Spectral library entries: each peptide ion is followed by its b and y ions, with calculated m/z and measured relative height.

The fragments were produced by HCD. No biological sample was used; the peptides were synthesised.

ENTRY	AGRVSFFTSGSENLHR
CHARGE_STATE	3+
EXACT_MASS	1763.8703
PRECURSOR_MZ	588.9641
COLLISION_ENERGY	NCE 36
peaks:
* mz: 1000.4807 relInt: 33 annotation: y9
* mz: 899.4330 relInt: 79 annotation: y8
* mz: 812.4009 relInt: 68 annotation: y7
* mz: 765.4042 relInt: 52 annotation: b7
* mz: 755.3795 relInt: 32 annotation: y6
* mz: 668.3475 relInt: 23 annotation: y5
* mz: 618.3358 relInt: 100 annotation: b6
* mz: 539.3049 relInt: 37 annotation: y4
* mz: 471.2674 relInt: 6 annotation: b5
* mz: 450.2201 relInt: 6 annotation: y8++
* mz: 433.7296 relInt: 8 annotation: b8++
* mz: 425.2619 relInt: 9 annotation: y3
* mz: 378.1934 relInt: 5 annotation: y6++
* mz: 312.1779 relInt: 33 annotation: y2
* mz: 175.1190 relInt: 75 annotation: y1

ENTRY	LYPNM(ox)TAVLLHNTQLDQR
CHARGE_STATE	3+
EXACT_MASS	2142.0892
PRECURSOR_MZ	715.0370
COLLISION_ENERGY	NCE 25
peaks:
* mz: 1336.7332 relInt: 1 annotation: y11
* mz: 1237.6648 relInt: 2 annotation: y10
* mz: 1124.5807 relInt: 2 annotation: y9
* mz: 1019.5230 relInt: 1 annotation: b9
* mz: 1015.5098 relInt: 1 annotation: y17++
* mz: 1011.4966 relInt: 4 annotation: y8
* mz: 933.9781 relInt: 100 annotation: y16++
* mz: 920.9667 relInt: 1 annotation: b16++
* mz: 906.4390 relInt: 1 annotation: b8
* mz: 885.4518 relInt: 8 annotation: y15++
* mz: 874.4377 relInt: 5 annotation: y7
* mz: 863.4532 relInt: 1 annotation: b15++
* mz: 828.4303 relInt: 6 annotation: y14++
* mz: 806.9113 relInt: 1 annotation: b14++
* mz: 760.3948 relInt: 3 annotation: y6
* mz: 754.9126 relInt: 5 annotation: y13++
* mz: 704.3888 relInt: 2 annotation: y12++
* mz: 668.8702 relInt: 2 annotation: y11++
* mz: 659.3471 relInt: 2 annotation: y5
* mz: 619.3360 relInt: 4 annotation: y10++
* mz: 562.7940 relInt: 2 annotation: y9++
* mz: 531.2885 relInt: 1 annotation: y4
* mz: 506.2520 relInt: 4 annotation: y8++
* mz: 418.2045 relInt: 1 annotation: y3
* mz: 374.2074 relInt: 1 annotation: b3
* mz: 303.1775 relInt: 21 annotation: y2
* mz: 277.1547 relInt: 19 annotation: b2
* mz: 175.1190 relInt: 1 annotation: y1

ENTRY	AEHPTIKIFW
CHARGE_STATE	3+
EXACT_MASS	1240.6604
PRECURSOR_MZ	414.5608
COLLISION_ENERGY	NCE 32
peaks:
* mz: 904.5291 relInt: 23 annotation: y7
* mz: 777.4254 relInt: 22 annotation: b7
* mz: 706.4286 relInt: 12 annotation: y5
* mz: 649.3304 relInt: 27 annotation: b6
* mz: 593.3446 relInt: 26 annotation: y4
* mz: 536.2463 relInt: 19 annotation: b5
* mz: 452.7682 relInt: 11 annotation: y7++
* mz: 352.1656 relInt: 49 annotation: y2
* mz: 338.1459 relInt: 93 annotation: b3
* mz: 205.0972 relInt: 100 annotation: y1
* mz: 201.0870 relInt: 8 annotation: b2

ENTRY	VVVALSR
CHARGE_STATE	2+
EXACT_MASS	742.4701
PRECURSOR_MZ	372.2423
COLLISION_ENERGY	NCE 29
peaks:
* mz: 644.4090 relInt: 11 annotation: y6
* mz: 545.3406 relInt: 100 annotation: y5
* mz: 446.2722 relInt: 35 annotation: y4
* mz: 375.2350 relInt: 10 annotation: y3
* mz: 369.2496 relInt: 1 annotation: b4
* mz: 298.2125 relInt: 2 annotation: b3
* mz: 273.1739 relInt: 1 annotation: y5++
* mz: 262.1510 relInt: 3 annotation: y2
* mz: 199.1441 relInt: 26 annotation: b2
* mz: 175.1190 relInt: 8 annotation: y1